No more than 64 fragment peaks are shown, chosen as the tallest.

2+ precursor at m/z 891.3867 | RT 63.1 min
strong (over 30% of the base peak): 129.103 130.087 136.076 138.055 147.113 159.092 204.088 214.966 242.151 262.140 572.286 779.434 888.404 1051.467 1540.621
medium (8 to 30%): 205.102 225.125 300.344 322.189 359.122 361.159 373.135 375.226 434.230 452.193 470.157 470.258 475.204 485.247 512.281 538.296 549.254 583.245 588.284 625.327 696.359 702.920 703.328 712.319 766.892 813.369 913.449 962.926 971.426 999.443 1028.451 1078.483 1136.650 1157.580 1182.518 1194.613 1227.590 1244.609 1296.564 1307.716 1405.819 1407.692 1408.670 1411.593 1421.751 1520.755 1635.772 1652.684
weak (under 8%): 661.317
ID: IQEDNMYGQMSYFR
P(correct): 99%
Formula: C77H112N20O25S2; Calculated mass: 1780.7549 Da; Precursor error: +2.2 ppm; Cleavages seen: 10 of 13; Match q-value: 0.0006; Residues the ladder does not order: I1-Q2, G8-Q9, F13-R14
Fragment annotation: 136.076 imm. Y, 225.125 b2-NH3+, 242.151 b2+, 322.189 y2+, 359.122 EDN internal, 373.135 QED internal, 485.247 y3+, 572.286 y4+, 583.245 b5-NH3+, 703.328 y5+, 813.369 y6-H2O+, 888.404 y7+, 1051.467 y8+, 1182.518 y9+, 1296.564 y10+, 1411.593 y11+, 1540.621 y12+

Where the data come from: In terms of species, the sample is from Plasmodium falciparum 3D7. Formaldehyde cross-linked ring-stage parasites, nuclear chromatin sonicated, anti-HA immunoprecipitation of dCas9-3HA, on-bead trypsin/LysC digestion, C18 StageTip desalting; nanoLC-MS/MS data-dependent label-free on Q Exactive HF-X. Sample details: strain: 3D7. Cleavage enzyme: trypsin. Setup: Q Exactive HF-X, HCD.